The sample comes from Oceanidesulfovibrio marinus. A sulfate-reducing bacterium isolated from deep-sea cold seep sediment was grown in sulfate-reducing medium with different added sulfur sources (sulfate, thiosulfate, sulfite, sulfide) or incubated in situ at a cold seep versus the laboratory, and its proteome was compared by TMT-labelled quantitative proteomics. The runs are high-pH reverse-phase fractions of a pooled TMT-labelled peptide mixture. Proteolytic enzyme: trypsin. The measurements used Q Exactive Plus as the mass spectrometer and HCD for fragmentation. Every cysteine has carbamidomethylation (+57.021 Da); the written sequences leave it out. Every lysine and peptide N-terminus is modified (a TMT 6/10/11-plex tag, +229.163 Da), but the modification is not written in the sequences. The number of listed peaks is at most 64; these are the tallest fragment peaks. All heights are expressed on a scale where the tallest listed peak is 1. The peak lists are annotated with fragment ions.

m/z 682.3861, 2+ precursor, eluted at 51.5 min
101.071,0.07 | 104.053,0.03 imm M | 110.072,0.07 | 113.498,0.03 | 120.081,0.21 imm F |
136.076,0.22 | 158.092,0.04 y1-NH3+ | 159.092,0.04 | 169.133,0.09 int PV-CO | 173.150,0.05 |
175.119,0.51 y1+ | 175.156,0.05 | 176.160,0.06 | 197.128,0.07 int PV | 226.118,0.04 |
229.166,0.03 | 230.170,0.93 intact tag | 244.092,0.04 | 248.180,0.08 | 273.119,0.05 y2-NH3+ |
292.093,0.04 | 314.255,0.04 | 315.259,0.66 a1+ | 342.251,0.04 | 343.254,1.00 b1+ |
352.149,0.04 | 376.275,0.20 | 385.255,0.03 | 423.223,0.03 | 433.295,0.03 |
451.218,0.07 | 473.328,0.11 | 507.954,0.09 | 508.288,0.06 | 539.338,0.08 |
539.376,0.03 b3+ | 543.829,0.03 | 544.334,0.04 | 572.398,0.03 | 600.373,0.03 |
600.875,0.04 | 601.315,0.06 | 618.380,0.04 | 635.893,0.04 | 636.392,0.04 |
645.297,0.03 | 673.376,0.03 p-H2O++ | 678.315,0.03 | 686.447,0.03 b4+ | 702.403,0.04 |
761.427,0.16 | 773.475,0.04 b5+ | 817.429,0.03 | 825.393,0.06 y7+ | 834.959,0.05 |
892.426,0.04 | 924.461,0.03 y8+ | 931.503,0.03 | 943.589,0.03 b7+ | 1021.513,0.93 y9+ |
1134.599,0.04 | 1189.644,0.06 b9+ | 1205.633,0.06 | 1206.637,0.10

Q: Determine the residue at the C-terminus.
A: Arginine, symbol R.

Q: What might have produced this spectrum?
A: IPVFSLGMDR - secure, 99%

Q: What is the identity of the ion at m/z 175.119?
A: The signal at m/z 175.119 is annotated y1+: the last residue (R), charge 1+.

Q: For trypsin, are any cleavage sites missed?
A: Zero.